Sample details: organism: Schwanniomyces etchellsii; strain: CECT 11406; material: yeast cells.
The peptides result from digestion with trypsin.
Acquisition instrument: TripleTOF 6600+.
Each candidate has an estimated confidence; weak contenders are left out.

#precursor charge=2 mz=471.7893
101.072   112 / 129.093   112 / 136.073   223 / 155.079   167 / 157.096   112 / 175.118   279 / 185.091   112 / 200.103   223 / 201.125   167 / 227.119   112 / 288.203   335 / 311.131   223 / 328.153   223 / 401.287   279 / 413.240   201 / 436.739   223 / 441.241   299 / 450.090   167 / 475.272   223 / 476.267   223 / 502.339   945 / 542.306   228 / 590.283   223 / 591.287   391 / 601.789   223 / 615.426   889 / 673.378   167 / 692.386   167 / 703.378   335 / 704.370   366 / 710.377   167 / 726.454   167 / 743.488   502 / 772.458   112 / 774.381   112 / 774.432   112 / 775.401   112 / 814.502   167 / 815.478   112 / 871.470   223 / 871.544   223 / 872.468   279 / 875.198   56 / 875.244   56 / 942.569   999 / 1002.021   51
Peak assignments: 175.118 (y1 +R), 288.203 (y2 +I), 401.287 (y3 +I), 502.339 (y4 +T), 615.426 (y5 +L), 743.488 (y6 +Q), 814.502 (y7 +A), 871.544 (y8 +G), 200.103 (b3 +AGA), 441.241 (b5 +QL), 726.454 (y6-NH3), 311.131 (b4-NH3), 101.072 (a2), 942.569 (p)
Best hit: AGAQLTIIR
Chance of being right: 99%
PTMs: none | Formula: C41H75N13O12 | Calculated monoisotopic mass: 941.5658 Da | Mass error: -1.9 ppm | Explained intensity: 50% | Bonds covered: 8 of 8 | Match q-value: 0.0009 | Observed mass: 941.564 Da | Order taken from the database: none